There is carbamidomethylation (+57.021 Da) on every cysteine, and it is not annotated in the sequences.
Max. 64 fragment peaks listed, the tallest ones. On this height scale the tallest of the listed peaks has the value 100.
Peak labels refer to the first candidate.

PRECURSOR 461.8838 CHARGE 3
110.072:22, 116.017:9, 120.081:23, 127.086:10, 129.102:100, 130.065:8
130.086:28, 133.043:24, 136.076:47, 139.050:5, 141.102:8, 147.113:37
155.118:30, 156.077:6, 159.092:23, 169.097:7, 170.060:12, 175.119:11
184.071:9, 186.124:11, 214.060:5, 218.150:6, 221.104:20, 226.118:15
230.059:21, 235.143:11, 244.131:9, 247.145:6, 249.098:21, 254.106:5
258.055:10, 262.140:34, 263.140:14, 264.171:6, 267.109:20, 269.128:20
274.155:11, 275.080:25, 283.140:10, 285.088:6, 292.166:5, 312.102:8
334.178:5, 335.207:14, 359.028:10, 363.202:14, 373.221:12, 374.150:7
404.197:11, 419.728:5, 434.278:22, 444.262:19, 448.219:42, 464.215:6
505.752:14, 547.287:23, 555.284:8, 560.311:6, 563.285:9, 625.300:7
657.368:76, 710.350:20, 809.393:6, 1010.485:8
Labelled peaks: 147.113 [y(1)], 262.140 [y(2)], 448.219 [y(3)], 547.287 [y(4)], 710.350 [y(5)], 419.728 [y(6)^2], 1010.485 [y(8)], 505.752 [y(8)^2], 555.284 [y(9)^2], 275.080 [b(2)], 374.150 [b(3)], 129.102 [y(1)-18], 130.086 [y(1)-17], 244.131 [y(2)-18], 258.055 [b(2)-17], 133.043 [a(1)], 464.215 [GDKY internal], 136.076 [imm Y], 159.092 [imm W]
Interpretation: CNVGDKYVWDK
Estimated confidence: 0.99
PTMs: only the fixed ones | Formula: C61H90N16O19S | Monoisotopic mass: 1382.6289 Da | Matched intensity: 44% | Backbone bonds with an ion: 8 of 10 | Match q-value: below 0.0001

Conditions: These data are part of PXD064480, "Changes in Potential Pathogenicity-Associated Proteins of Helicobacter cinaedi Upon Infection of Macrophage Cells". The sample originates from Helicobacter cinaedi CCUG 18818 = ATCC BAA-847. The sample: strain: ATCC BAA-847. Digest: trypsin. The mass spectrometer was Q Exactive HF.